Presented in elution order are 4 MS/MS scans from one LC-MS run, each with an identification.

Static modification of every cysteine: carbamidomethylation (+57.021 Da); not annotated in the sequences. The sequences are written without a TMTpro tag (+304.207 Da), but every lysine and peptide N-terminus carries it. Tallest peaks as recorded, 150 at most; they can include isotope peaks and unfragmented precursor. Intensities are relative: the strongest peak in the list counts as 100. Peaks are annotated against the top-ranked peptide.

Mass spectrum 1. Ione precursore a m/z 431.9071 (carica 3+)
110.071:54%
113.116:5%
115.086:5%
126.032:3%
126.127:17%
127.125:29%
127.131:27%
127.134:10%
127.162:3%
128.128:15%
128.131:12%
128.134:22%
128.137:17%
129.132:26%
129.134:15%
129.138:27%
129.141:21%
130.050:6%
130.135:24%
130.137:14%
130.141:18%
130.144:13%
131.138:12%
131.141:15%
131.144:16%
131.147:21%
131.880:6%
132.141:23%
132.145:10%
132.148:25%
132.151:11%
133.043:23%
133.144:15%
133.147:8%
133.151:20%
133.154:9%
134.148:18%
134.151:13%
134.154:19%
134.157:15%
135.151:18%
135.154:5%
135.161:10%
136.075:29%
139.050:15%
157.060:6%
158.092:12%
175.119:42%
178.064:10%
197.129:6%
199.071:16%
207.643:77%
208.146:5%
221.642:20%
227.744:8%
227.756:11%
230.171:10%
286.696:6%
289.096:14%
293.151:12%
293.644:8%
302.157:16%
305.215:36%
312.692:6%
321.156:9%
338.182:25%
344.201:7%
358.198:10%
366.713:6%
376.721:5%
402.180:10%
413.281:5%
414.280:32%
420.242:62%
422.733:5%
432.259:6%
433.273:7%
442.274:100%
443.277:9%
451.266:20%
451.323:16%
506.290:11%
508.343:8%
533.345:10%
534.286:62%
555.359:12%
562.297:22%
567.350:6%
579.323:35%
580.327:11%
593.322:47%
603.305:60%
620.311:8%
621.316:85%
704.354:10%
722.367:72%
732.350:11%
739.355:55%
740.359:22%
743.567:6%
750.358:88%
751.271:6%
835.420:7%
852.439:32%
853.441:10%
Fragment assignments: 175.119 -> y1 | 338.182 -> y2 | 451.266 -> y3 | 579.323 -> y4 | 739.355 -> y5 | 852.439 -> y6 | 442.274 -> b1 | 221.642 -> b1++ | 555.359 -> b2 | 358.198 -> b3++ | 158.092 -> y1-NH3 | 321.156 -> y2-NH3 | 562.297 -> y4-NH3 | 835.420 -> y6-NH3 | 414.280 -> a1 | 402.180 -> internal LCQ | 110.071 -> H immonium | 133.043 -> C(cam) immonium | 136.075 -> Y immonium | 305.215 -> tag ion | 126.127 -> reporter | 127.125 -> reporter | 127.131 -> reporter | 127.134 -> reporter | 128.128 -> reporter | 128.131 -> reporter | 128.134 -> reporter | 128.137 -> reporter | 129.132 -> reporter | 129.134 -> reporter | 129.138 -> reporter | 129.141 -> reporter | 130.135 -> reporter | 130.137 -> reporter | 130.141 -> reporter | 130.144 -> reporter | 131.138 -> reporter | 131.141 -> reporter | 131.144 -> reporter | 131.147 -> reporter | 132.141 -> reporter | 132.145 -> reporter | 132.148 -> reporter | 132.151 -> reporter | 133.144 -> reporter | 133.147 -> reporter | 133.151 -> reporter | 133.154 -> reporter | 134.148 -> reporter | 134.151 -> reporter | 134.154 -> reporter | 134.157 -> reporter | 135.151 -> reporter | 135.154 -> reporter | 135.161 -> reporter | 443.277 -> b1 isotope | 580.327 -> y4 isotope | 740.359 -> y5 isotope | 853.441 -> y6 isotope
Best candidate: HLCQLYR
How sure: confident
Modifications: only the fixed ones
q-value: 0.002
Residues the ladder does not order: none

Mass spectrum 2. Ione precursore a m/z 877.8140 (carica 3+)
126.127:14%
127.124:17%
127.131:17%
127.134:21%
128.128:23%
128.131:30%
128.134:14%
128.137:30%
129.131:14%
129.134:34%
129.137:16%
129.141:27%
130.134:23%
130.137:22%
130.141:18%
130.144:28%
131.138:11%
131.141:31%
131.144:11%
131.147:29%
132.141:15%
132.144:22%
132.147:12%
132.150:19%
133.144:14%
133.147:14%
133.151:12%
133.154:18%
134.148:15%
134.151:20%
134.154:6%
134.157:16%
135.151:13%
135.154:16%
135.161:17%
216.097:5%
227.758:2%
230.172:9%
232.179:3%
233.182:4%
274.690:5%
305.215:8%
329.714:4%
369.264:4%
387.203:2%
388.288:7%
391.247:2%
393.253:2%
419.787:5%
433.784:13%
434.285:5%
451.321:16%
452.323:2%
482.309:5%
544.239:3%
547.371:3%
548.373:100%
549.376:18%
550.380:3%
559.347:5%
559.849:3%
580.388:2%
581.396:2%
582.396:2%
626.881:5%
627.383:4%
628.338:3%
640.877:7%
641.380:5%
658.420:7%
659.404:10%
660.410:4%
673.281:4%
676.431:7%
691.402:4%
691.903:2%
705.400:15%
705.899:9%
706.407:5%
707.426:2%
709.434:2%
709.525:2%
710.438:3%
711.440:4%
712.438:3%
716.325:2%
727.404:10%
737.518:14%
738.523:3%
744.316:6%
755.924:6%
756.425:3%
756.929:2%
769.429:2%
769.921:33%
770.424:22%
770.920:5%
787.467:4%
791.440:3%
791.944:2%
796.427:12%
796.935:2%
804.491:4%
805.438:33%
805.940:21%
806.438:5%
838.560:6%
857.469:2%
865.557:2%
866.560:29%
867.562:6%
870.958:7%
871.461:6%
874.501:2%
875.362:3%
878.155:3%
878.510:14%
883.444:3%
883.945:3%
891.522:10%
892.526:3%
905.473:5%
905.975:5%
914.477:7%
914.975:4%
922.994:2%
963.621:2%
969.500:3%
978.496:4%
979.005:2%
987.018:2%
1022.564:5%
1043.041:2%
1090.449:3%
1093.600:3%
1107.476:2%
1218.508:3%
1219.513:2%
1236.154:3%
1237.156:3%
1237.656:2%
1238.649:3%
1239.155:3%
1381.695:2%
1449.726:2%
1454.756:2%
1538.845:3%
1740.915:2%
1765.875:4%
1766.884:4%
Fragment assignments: 451.321 -> y1 | 548.373 -> y2 | 274.690 -> y2++ | 676.431 -> y3 | 804.491 -> y4 | 891.522 -> y5 | 1022.564 -> y6 | 1093.600 -> y7 | 1765.875 -> y13 | 883.444 -> y13++ | 737.518 -> b1 | 369.264 -> b1++ | 866.560 -> b2 | 433.784 -> b2++ | 963.621 -> b3 | 482.309 -> b3++ | 559.347 -> b5++ | 640.877 -> b6++ | 705.400 -> b7++ | 1538.845 -> b8 | 769.921 -> b8++ | 805.438 -> b9++ | 1740.915 -> b10 | 870.958 -> b10++ | 914.477 -> b11++ | 978.496 -> b12++ | 658.420 -> y3-H2O | 659.404 -> y3-NH3 | 787.467 -> y4-NH3 | 874.501 -> y5-NH3 | 796.427 -> b9-H2O++ | 905.473 -> b11-H2O++ | 969.500 -> b12-H2O++ | 709.525 -> a1 | 838.560 -> a2 | 216.097 -> internal SQ | 544.239 -> internal PPGYE | 673.281 -> internal PPGYEE | 305.215 -> tag ion | 126.127 -> reporter | 127.124 -> reporter | 127.131 -> reporter | 127.134 -> reporter | 128.128 -> reporter | 128.131 -> reporter | 128.134 -> reporter | 128.137 -> reporter | 129.131 -> reporter | 129.134 -> reporter | 129.137 -> reporter | 129.141 -> reporter | 130.134 -> reporter | 130.137 -> reporter | 130.141 -> reporter | 130.144 -> reporter | 131.138 -> reporter | 131.141 -> reporter | 131.144 -> reporter | 131.147 -> reporter | 132.141 -> reporter | 132.144 -> reporter | 132.147 -> reporter | 132.150 -> reporter | 133.144 -> reporter | 133.147 -> reporter | 133.151 -> reporter | 133.154 -> reporter | 134.148 -> reporter | 134.151 -> reporter | 134.154 -> reporter | 134.157 -> reporter | 135.151 -> reporter | 135.154 -> reporter | 135.161 -> reporter | 434.285 -> b2++ isotope | 452.323 -> y1 isotope | 549.376 -> y2 isotope | 550.380 -> y2 2nd isotope | 559.849 -> b5++ isotope | 641.380 -> b6++ isotope | 660.410 -> y3-NH3 isotope | 705.899 -> b7++ isotope | 706.407 -> b7++ 2nd isotope | 738.523 -> b1 isotope | 770.424 -> b8++ isotope | 770.920 -> b8++ 2nd isotope | 796.935 -> b9-H2O++ isotope | 805.940 -> b9++ isotope | 806.438 -> b9++ 2nd isotope | 867.562 -> b2 isotope | 871.461 -> b10++ isotope | 883.945 -> y13++ isotope | 892.526 -> y5 isotope | 905.975 -> b11-H2O++ isotope | 914.975 -> b11++ isotope | 979.005 -> b12++ isotope | 1766.884 -> y13 isotope
Best candidate: KEPPGYEEAMSQQPK
How sure: confident
Modifications: only the fixed ones
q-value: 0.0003
Residues the ladder does not order: P4-G5

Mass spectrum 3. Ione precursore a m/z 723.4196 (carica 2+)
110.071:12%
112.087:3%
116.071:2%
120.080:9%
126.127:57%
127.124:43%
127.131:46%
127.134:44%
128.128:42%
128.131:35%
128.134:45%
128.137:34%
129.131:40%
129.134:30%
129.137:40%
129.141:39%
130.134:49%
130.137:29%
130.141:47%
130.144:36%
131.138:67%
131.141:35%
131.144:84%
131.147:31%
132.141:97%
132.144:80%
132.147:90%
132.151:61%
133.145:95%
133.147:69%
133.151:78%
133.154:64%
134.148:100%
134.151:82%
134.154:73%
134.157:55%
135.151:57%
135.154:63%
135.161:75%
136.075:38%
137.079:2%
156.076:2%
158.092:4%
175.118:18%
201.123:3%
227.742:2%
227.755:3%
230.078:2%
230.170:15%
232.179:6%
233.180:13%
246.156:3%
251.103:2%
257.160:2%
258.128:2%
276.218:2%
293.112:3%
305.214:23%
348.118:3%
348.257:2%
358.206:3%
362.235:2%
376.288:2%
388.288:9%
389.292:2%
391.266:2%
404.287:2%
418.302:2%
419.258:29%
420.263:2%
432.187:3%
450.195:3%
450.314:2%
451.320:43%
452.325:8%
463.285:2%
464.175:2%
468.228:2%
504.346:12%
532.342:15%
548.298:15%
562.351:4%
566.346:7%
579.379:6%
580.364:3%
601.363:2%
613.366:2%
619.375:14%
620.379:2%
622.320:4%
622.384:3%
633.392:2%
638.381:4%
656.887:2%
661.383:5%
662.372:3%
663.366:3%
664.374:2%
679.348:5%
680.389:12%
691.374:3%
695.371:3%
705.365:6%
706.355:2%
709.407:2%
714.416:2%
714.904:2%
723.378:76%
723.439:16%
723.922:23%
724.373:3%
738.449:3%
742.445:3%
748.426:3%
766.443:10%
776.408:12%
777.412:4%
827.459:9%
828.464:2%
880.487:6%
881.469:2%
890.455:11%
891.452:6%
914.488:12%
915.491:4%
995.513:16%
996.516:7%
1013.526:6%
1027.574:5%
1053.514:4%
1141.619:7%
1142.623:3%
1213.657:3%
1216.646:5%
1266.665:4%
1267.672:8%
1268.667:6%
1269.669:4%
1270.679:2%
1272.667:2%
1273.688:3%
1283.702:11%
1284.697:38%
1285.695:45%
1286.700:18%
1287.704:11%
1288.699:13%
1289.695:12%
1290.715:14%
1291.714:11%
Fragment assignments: 451.320 -> y1 | 566.346 -> y2 | 680.389 -> y3 | 827.459 -> y4 | 914.488 -> y5 | 1027.574 -> y6 | 419.258 -> b1 | 532.342 -> b2 | 619.375 -> b3 | 766.443 -> b4 | 880.487 -> b5 | 995.513 -> b6 | 663.366 -> y3-NH3 | 601.363 -> b3-H2O | 748.426 -> b4-H2O | 391.266 -> a1 | 504.346 -> a2 | 738.449 -> a4 | 714.416 -> prec-H2O++ | 714.904 -> prec-NH3++ | 464.175 -> internal SFND | 120.080 -> F immonium | 305.214 -> tag ion | 126.127 -> reporter | 127.124 -> reporter | 127.131 -> reporter | 127.134 -> reporter | 128.128 -> reporter | 128.131 -> reporter | 128.134 -> reporter | 128.137 -> reporter | 129.131 -> reporter | 129.134 -> reporter | 129.137 -> reporter | 129.141 -> reporter | 130.134 -> reporter | 130.137 -> reporter | 130.141 -> reporter | 130.144 -> reporter | 131.138 -> reporter | 131.141 -> reporter | 131.144 -> reporter | 131.147 -> reporter | 132.141 -> reporter | 132.144 -> reporter | 132.147 -> reporter | 132.151 -> reporter | 133.145 -> reporter | 133.147 -> reporter | 133.151 -> reporter | 133.154 -> reporter | 134.148 -> reporter | 134.151 -> reporter | 134.154 -> reporter | 134.157 -> reporter | 135.151 -> reporter | 135.154 -> reporter | 135.161 -> reporter | 420.263 -> b1 isotope | 452.325 -> y1 isotope | 620.379 -> b3 isotope | 664.374 -> y3-NH3 isotope | 828.464 -> y4 isotope | 915.491 -> y5 isotope | 996.516 -> b6 isotope
Best candidate: NISFNDK
How sure: probable
Modifications: only the fixed ones
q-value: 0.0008
Residues the ladder does not order: none

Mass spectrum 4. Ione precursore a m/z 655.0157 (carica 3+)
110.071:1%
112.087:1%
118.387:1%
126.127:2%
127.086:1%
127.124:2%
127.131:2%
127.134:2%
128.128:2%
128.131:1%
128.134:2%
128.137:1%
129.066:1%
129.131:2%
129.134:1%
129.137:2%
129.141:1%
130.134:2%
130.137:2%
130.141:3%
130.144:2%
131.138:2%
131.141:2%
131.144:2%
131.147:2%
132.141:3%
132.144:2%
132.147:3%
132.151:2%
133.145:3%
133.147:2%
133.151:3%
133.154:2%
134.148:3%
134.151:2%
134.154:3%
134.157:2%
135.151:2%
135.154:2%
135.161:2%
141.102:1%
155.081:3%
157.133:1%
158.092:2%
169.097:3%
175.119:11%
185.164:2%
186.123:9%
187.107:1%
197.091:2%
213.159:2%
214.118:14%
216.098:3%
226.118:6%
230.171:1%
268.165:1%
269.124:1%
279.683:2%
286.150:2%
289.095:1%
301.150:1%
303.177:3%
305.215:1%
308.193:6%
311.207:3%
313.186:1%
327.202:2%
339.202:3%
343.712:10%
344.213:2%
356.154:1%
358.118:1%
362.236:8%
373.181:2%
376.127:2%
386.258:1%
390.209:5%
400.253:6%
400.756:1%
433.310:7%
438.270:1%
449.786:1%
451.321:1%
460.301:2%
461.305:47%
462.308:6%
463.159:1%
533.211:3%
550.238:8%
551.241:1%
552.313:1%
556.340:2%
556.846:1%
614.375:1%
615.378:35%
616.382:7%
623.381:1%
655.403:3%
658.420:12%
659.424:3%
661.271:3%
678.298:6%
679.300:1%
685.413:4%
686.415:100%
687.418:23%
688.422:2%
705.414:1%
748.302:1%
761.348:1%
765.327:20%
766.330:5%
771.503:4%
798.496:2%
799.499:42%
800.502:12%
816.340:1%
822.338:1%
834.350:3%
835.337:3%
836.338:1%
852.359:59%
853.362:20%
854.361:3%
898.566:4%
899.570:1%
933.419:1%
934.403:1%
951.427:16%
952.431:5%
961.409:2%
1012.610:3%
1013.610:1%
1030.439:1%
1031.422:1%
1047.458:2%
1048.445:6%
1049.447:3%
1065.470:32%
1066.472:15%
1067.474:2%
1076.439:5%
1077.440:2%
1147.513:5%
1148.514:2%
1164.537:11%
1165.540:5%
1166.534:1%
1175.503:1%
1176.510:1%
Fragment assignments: 175.119 -> y1 | 303.177 -> y2 | 390.209 -> y3 | 550.238 -> y4 | 678.298 -> y5 | 765.327 -> y6 | 852.359 -> y7 | 951.427 -> y8 | 1065.470 -> y9 | 1164.537 -> y10 | 362.236 -> b1 | 461.305 -> b2 | 615.378 -> b4 | 686.415 -> b5 | 799.499 -> b6 | 898.566 -> b7 | 1012.610 -> b8 | 158.092 -> y1-NH3 | 286.150 -> y2-NH3 | 373.181 -> y3-NH3 | 533.211 -> y4-NH3 | 661.271 -> y5-NH3 | 748.302 -> y6-NH3 | 834.350 -> y7-H2O | 835.337 -> y7-NH3 | 933.419 -> y8-H2O | 934.403 -> y8-NH3 | 1047.458 -> y9-H2O | 1048.445 -> y9-NH3 | 1147.513 -> y10-NH3 | 433.310 -> a2 | 658.420 -> a5 | 771.503 -> a6 | 127.086 -> internal PG-CO | 129.066 -> internal GA | 155.081 -> internal PG | 169.097 -> internal VS-H2O | 185.164 -> internal IV-CO | 186.123 -> internal VN-CO | 187.107 -> internal VS | 213.159 -> internal IV | 214.118 -> internal VN | 216.098 -> internal SQ | 226.118 -> internal PGA | 289.095 -> internal QC | 301.150 -> internal NVS | 313.186 -> internal VNV | 327.202 -> internal IVN | 339.202 -> internal PGAI | 358.118 -> internal SQC-H2O | 376.127 -> internal SQC | 438.270 -> internal PGAIV | 463.159 -> internal SSQC | 552.313 -> internal PGAIVN | 112.087 -> R-NH3 immonium | 305.215 -> tag ion | 126.127 -> reporter | 127.124 -> reporter | 127.131 -> reporter | 127.134 -> reporter | 128.128 -> reporter | 128.131 -> reporter | 128.134 -> reporter | 128.137 -> reporter | 129.131 -> reporter | 129.134 -> reporter | 129.137 -> reporter | 129.141 -> reporter | 130.134 -> reporter | 130.137 -> reporter | 130.141 -> reporter | 130.144 -> reporter | 131.138 -> reporter | 131.141 -> reporter | 131.144 -> reporter | 131.147 -> reporter | 132.141 -> reporter | 132.144 -> reporter | 132.147 -> reporter | 132.151 -> reporter | 133.145 -> reporter | 133.147 -> reporter | 133.151 -> reporter | 133.154 -> reporter | 134.148 -> reporter | 134.151 -> reporter | 134.154 -> reporter | 134.157 -> reporter | 135.151 -> reporter | 135.154 -> reporter | 135.161 -> reporter | 462.308 -> b2 isotope | 551.241 -> y4 isotope | 616.382 -> b4 isotope | 659.424 -> a5 isotope | 679.300 -> y5 isotope | 687.418 -> b5 isotope | 688.422 -> b5 2nd isotope | 766.330 -> y6 isotope | 800.502 -> b6 isotope | 836.338 -> y7-NH3 isotope | 853.362 -> y7 isotope | 854.361 -> y7 2nd isotope | 899.570 -> b7 isotope | 952.431 -> y8 isotope | 1013.610 -> b8 isotope | 1049.447 -> y9-NH3 isotope | 1066.472 -> y9 isotope | 1067.474 -> y9 2nd isotope | 1148.514 -> y10-NH3 isotope | 1165.540 -> y10 isotope | 1166.534 -> y10 2nd isotope
Best candidate: GVPGAIVNVSSQCSQR
How sure: confident
Modifications: only the fixed ones
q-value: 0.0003
Residues the ladder does not order: P3-G4

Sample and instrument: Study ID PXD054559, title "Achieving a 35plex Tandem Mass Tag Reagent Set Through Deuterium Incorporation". Material from Homo sapiens was analysed. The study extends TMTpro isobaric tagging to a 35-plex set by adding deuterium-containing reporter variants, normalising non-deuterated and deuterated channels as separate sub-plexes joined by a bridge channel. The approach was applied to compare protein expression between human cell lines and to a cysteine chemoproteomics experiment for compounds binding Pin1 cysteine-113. Sample details: material: cells. Digest: trypsin. Fragment ions were generated by HCD.